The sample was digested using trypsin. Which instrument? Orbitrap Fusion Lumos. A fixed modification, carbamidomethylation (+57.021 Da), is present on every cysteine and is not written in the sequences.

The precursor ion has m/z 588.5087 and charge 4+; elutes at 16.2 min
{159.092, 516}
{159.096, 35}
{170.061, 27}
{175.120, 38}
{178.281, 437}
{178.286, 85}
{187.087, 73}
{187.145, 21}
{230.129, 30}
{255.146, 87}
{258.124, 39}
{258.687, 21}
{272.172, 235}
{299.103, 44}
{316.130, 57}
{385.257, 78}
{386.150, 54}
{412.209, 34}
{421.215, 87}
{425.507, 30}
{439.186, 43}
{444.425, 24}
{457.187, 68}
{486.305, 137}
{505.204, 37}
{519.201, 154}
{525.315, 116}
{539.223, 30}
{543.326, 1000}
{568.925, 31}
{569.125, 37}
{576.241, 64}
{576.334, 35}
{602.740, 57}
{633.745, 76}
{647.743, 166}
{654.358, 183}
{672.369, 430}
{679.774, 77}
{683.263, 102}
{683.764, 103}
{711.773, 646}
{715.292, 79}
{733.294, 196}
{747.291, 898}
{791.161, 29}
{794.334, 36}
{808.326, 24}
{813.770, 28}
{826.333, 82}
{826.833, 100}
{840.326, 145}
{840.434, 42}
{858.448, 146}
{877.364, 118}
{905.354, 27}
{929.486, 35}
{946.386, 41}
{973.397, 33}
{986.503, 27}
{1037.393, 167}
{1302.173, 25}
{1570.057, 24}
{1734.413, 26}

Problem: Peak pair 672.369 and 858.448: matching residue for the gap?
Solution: The residue matching the gap of 186.079 is tryptophan (W), residue mass 186.079.

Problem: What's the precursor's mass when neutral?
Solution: In daltons, 2350.006, from (m/z − 1.00728) × 4.

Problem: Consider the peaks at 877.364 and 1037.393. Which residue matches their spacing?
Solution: The difference is 160.029, which corresponds to cysteine (C) with carbamidomethylation, residue mass 160.031.

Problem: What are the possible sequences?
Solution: RDYM[+15.9949]SAHCPCAGAWEGTLPR (99%)

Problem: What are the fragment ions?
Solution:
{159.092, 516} Imm-W
{159.096, 35} ?
{170.061, 27} ?
{175.120, 38} y1
{178.281, 437} ?
{178.286, 85} ?
{187.087, 73} ?
{187.145, 21} ?
{230.129, 30} int AW-CO
{255.146, 87} y2-NH3
{258.124, 39} int AW
{258.687, 21} ?
{272.172, 235} y2
{299.103, 44} ?
{316.130, 57} int WE
{385.257, 78} y3
{386.150, 54} int PCAG
{412.209, 34} ?
{421.215, 87} y7-NH3 2+
{425.507, 30} ?
{439.186, 43} b7 2+
{444.425, 24} ?
{457.187, 68} int PCAGA
{486.305, 137} y4
{505.204, 37} ?
{519.201, 154} b8 2+
{525.315, 116} y5-H2O
{539.223, 30} ?
{543.326, 1000} y5
{568.925, 31} ?
{569.125, 37} ?
{576.241, 64} ?
{576.334, 35} ?
{602.740, 57} ?
{633.745, 76} ?
{647.743, 166} b10 2+
{654.358, 183} y6-H2O
{672.369, 430} y6
{679.774, 77} ?
{683.263, 102} b11 2+
{683.764, 103} b11 2+ M+1
{711.773, 646} b12 2+
{715.292, 79} ?
{733.294, 196} ?
{747.291, 898} b13 2+
{791.161, 29} ?
{794.334, 36} ?
{808.326, 24} ?
{813.770, 28} ?
{826.333, 82} ?
{826.833, 100} ?
{840.326, 145} b14 2+
{840.434, 42} y7-H2O
{858.448, 146} y7
{877.364, 118} b7
{905.354, 27} ?
{929.486, 35} y8
{946.386, 41} ?
{973.397, 33} b8-CH4SO
{986.503, 27} y9
{1037.393, 167} b8
{1302.173, 25} ?
{1570.057, 24} ?
{1734.413, 26} ?